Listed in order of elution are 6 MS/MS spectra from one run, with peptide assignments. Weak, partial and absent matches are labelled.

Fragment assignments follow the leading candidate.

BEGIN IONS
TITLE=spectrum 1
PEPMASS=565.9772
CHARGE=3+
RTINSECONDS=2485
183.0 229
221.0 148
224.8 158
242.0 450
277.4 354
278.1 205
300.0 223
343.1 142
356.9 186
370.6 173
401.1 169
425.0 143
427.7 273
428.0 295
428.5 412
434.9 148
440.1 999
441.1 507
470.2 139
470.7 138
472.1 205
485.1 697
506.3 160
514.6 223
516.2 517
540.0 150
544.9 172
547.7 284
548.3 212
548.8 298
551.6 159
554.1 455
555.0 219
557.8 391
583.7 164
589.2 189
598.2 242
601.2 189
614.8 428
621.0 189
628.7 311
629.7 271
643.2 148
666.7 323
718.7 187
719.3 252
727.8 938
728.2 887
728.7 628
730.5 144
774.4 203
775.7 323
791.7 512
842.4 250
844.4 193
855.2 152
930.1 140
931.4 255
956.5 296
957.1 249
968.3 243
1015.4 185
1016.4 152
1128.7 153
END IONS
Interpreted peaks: 440.1 = y4; 727.8 = y13 2+; 485.1 = y9 2+; 791.7 = y14 2+; 554.1 = y5; 242.0 = b2; 277.4 = y5 2+; 628.7 = b11 2+; 427.7 = y8 2+; 842.4 = b7; 968.3 = y9; 598.2 = b5-NH3 or y11 2+; 555.0 = y5 iso1; 370.6 = y7 2+; 343.1 = y3; 470.2 = b8-H2O 2+
Interpretation: IKPYLLNN(+0.98)GQNPPAR
Posterior probability: 0.55
Also possible: IKPYLLNNGQ(+0.98)NPPAR (0.15); IKPYLLNNGQN(+0.98)PPAR (0.15)
Localization is not certain.

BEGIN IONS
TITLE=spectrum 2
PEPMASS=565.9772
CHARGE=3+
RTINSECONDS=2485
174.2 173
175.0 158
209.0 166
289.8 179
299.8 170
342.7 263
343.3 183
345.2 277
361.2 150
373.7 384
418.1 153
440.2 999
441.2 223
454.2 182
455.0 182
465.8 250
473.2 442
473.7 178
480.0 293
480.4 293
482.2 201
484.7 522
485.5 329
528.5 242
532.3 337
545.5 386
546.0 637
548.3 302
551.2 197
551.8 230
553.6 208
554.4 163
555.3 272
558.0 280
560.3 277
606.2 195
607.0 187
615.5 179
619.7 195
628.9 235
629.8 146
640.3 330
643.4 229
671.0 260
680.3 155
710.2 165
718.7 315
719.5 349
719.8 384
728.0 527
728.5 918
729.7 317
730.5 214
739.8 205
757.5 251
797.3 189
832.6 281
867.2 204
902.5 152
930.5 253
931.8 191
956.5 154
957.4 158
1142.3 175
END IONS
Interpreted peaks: 440.2 = y4; 728.5 = b6; 728.0 = y13 2+; 484.7 = y9 2+; 729.7 = b6 iso1; 560.3 = precursor-H2O 3+; 528.5 = y14 3+; 628.9 = b11 2+; 441.2 = y4 iso1; 343.3 = y3; 615.5 = b5; 554.4 = y5; 957.4 = b8
Interpretation: IKPYLLNN(+0.98)GQNPPAR
Posterior probability: 0.85
Also possible: IKPYLLN(+0.98)NGQNPPAR (0.05)
Localization is not certain.
Molecular formula: C76H122N22O22
Order not shown by the fragments: P3-L5, N7-N8, G9-Q10, P13-R15

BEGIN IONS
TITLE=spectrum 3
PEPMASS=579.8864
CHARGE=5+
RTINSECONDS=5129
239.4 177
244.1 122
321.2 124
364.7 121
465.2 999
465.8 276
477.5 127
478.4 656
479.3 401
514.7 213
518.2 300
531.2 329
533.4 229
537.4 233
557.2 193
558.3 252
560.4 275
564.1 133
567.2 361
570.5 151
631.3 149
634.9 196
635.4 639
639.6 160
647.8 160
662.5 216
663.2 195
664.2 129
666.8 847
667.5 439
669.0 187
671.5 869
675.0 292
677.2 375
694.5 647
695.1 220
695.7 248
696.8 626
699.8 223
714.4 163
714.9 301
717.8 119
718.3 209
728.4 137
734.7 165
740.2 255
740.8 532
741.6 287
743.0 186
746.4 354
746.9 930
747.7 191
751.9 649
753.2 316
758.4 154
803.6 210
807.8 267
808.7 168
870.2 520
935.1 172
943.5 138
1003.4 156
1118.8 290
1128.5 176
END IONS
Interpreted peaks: 465.2 = y13 3+ or y8 2+; 478.4 = y4; 751.9 = b12 2+; 694.5 = b18 3+; 870.2 = b14 2+; 743.0 = b12-H2O 2+; 1128.5 = b20 2+; 647.8 = y12 2+; 728.4 = y6; 321.2 = y5 2+; 244.1 = y2; 364.7 = y6 2+
Interpretation: LTQEQLDNFRQEVHGN(+0.98)GLSSYPHPK
Posterior probability: 0.45
Also possible: LTQEQ(+0.98)LDNFRQEVHGNGLSSYPHPK (0.15); LTQ(+0.98)EQLDNFRQEVHGNGLSSYPHPK (0.15); LTQEQLDN(+0.98)FRQEVHGNGLSSYPHPK (0.05)
Localization is not certain.

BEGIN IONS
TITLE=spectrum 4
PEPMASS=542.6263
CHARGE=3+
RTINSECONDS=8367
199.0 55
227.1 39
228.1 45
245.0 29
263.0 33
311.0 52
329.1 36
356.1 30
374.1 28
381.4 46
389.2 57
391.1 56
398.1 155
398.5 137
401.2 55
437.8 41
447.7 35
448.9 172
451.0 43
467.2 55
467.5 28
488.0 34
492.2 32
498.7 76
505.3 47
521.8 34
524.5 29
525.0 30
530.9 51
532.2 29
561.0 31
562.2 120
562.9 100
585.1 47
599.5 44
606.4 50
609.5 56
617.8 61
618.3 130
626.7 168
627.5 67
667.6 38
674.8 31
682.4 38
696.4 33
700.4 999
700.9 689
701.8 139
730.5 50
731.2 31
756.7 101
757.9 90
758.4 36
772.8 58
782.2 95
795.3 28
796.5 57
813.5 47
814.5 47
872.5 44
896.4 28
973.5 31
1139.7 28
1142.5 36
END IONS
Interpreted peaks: 700.4 = y12 2+; 448.9 = y8 2+; 626.7 = y11 2+; 398.1 = y7 2+; 562.2 = y10 2+; 756.7 = y13 2+; 730.5 = b6; 227.1 = b2; 896.4 = y8; 795.3 = y7; 374.1 = b3
Interpretation: ILFENLTPLHAN(+0.98)SR
Posterior probability: 0.85
Also possible: none close
Molecular formula: C73H116N20O22
Order not shown by the fragments: N5-L6, P8-R14

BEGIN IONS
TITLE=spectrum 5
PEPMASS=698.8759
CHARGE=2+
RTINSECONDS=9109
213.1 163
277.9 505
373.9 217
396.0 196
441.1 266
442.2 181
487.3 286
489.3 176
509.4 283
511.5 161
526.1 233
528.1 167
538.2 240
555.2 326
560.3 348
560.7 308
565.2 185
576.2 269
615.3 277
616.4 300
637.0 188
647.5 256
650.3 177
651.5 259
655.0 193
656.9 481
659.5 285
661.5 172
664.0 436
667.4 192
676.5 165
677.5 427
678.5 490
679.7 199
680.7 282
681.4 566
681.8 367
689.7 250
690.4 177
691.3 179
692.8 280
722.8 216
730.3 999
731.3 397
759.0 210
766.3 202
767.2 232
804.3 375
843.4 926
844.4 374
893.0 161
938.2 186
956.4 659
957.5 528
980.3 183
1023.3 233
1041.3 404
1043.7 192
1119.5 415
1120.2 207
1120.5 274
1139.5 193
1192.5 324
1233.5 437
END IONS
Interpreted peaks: 730.3 = y6; 843.4 = y7; 956.4 = y8; 277.9 = b2; 1233.5 = y10; 1119.5 = y9; 731.3 = y6 iso1; 844.4 = y7 iso1; 560.3 = y9 2+; 616.4 = y5; 487.3 = y4; 441.1 = b3; 689.7 = precursor-H2O 2+; 1023.3 = b8; 526.1 = a4; 373.9 = y3; 667.4 = b5; 650.3 = b5-NH3
Interpretation: YNYLINQ(+0.98)LNIK
Posterior probability: 0.55
Also possible: YNYLIN(+0.98)QLNIK (0.45)
Localization is not certain.

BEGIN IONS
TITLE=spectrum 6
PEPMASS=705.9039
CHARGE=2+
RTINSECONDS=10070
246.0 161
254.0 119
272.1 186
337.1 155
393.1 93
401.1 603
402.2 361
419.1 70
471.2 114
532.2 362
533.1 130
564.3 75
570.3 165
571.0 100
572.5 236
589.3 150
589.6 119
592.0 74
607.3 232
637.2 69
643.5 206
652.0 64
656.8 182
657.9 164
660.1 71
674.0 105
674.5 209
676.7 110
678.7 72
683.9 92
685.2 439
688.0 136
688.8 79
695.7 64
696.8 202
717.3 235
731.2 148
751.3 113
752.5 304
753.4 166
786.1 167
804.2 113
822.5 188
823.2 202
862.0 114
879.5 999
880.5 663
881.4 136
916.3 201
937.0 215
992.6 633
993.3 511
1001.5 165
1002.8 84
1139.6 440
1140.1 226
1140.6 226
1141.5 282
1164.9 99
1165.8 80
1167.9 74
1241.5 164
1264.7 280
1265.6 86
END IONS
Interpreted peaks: 879.5 = y9; 880.5 = y9 iso1; 992.6 = y10; 401.1 = b3-H2O; 1139.6 = y11; 532.2 = b4; 1264.7 = b12; 717.3 = b7; 607.3 = y5; 696.8 = precursor-H2O 2+; 822.5 = y8; 272.1 = b2; 570.3 = y11 2+; 246.0 = y2; 589.3 = b5; 533.1 = b4 iso1; 751.3 = y7; 1265.6 = b12 iso1; 660.1 = b6; 419.1 = b3
Interpretation: (+57.02)-ITFIGAGSTIFVK
Posterior probability: 0.65
Also possible: none close

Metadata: Sample organism: Escherichia coli. Experimental condition: material: cells. Proteolysis: trypsin. Analysis was carried out on LTQ Orbitrap Elite. MS2 resolution: low (0.5 m/z tolerance).